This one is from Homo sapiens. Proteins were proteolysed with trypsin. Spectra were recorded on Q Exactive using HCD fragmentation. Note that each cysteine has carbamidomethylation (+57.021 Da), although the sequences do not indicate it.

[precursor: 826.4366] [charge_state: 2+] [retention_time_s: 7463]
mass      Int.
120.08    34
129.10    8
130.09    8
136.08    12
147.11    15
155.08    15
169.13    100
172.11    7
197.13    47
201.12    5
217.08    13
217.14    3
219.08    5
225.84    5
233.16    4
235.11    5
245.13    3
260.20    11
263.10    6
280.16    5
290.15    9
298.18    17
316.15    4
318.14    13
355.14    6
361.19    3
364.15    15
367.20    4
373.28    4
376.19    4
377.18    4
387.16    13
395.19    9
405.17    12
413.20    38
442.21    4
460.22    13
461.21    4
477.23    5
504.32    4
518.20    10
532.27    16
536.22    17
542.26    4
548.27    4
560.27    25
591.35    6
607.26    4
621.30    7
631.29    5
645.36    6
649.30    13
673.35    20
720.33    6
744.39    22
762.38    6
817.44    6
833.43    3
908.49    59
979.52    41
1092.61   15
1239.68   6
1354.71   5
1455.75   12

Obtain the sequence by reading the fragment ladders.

The precursor has m/z 826.4366 and charge 2+, which gives a neutral mass of 1650.859 Da.

y ladder, starting at 19.018 for water plus a proton, read from the C-terminus:
y1 147.11: +128.09 = K
y2 260.20: +113.09 = L/I
y3 373.28: +113.08 = L/I
y4 504.32: +131.04 = M
y5 591.35: +87.03 = S
y 908.49: +317.14 = a gap (residues unknown)
y 979.52: +71.03 = A
y 1092.61: +113.09 = L/I
y 1239.68: +147.07 = F
y 1354.71: +115.03 = D
y 1455.75: +101.04 = T
MH+ - last y ion: 196.12 = a gap that may be P + V (this step gives no order)

The b series is read from the N-terminus and starts from a proton (1.007):
b2 197.13: +196.12 = a gap that may be P + V (this step gives no order)
b3 298.18: +101.05 = T
b4 413.20: +115.02 = D
b5 560.27: +147.07 = F
b6 673.35: +113.08 = L/I
b7 744.39: +71.04 = A

Together the steps give <196.12>TDFLA<317.14>SMLLK, with each open stretch written as its mass. Leu and Ile weigh the same, so both are written L.

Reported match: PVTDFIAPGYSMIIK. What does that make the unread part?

The gap of 196.12 is PV, calculated 196.121.
The gap of 317.14 is PGY, calculated 317.138.
Its calculated mass is 1650.869 Da, and the precursor gives 1650.859.

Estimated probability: 0.99
Peak labels: 169.13 a2; 908.49 y8; 197.13 b2; 979.52 y9; 413.20 b4; 120.08 imm. F; 560.27 b5; 744.39 b7; 673.35 b6; 298.18 b3; 536.22 internal PGYSM; 532.27 a5; 155.08 internal PG; 364.15 internal TDF; 147.11 y1; 1092.61 y10; 649.30 internal PGYSMI; 217.08 internal TD; 318.14 internal PGY; 405.17 internal PGYS; 1455.75 y13; 136.08 imm. Y; 260.20 y2; 395.19 b4-H2O; 130.09 y1-NH3; 129.10 y1-H2O; 1239.68 y11; 645.36 a6; 817.44 parent-H2O^2; 591.35 y5; 263.10 internal DF; 201.12 internal VT; 219.08 internal SM; 1354.71 y12; 235.11 internal DF-CO; 280.16 b3-H2O; 477.23 internal TDFI; 542.26 b5-H2O; 316.15 internal VTD; 373.28 y3; 376.19 internal DFI; 504.32 y4; 217.14 internal MI-CO; 245.13 internal MI